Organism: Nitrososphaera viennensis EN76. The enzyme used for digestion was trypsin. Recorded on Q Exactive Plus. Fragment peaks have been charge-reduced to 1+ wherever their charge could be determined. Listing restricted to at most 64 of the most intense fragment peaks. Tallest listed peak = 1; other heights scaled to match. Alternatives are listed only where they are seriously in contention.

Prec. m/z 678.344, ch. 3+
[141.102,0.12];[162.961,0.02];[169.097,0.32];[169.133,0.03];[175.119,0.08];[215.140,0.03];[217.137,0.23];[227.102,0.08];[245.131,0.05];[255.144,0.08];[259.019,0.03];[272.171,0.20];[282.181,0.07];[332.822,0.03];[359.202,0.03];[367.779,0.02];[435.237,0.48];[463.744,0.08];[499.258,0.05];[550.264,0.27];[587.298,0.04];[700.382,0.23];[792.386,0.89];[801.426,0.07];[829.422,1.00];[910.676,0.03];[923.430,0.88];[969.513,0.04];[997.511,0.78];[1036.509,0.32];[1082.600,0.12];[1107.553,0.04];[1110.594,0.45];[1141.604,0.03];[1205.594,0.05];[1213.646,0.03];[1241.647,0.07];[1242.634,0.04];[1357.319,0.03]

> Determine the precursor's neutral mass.
With 1.00728 as the proton mass, (m/z − 1.00728) × 3 = 2032.010 Da.

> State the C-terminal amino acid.
Arginine, written R.

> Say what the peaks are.
175.119 is y1 +R | 272.171 is y2 +P | 435.237 is y3 +Y | 550.264 is y4 +D | 792.386 is y6 +LE | 923.430 is y7 +M | 1036.509 is y8 +L | 1107.553 is y9 +A | 587.298 is b5 | 700.382 is b6 +L | 829.422 is b7 +E | 463.744 is b8(2+) +P | 997.511 is b9 +A | 499.258 is b9(2+) | 1110.594 is b10 +L | 1241.647 is b11 +M | 255.144 is y2-NH3 | 801.426 is a7 | 969.513 is a9 | 1082.600 is a10 | 1213.646 is a11 | 141.102 is int. PA-CO | 169.097 is int. PA | 217.137 is int. LM-CO | 227.102 is int. EP | 245.131 is int. LM | 282.181 is int. PAL

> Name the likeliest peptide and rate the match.
1. VMREALEPALMLEDYPR 0.99

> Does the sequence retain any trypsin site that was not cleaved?
1 in total, after R3.

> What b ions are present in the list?
b5, b6, b7, b8, b9, b10 and b11.

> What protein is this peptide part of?
Exosome complex component Rrp41 (ecx1, A0A060HEZ9), residues 101 to 117.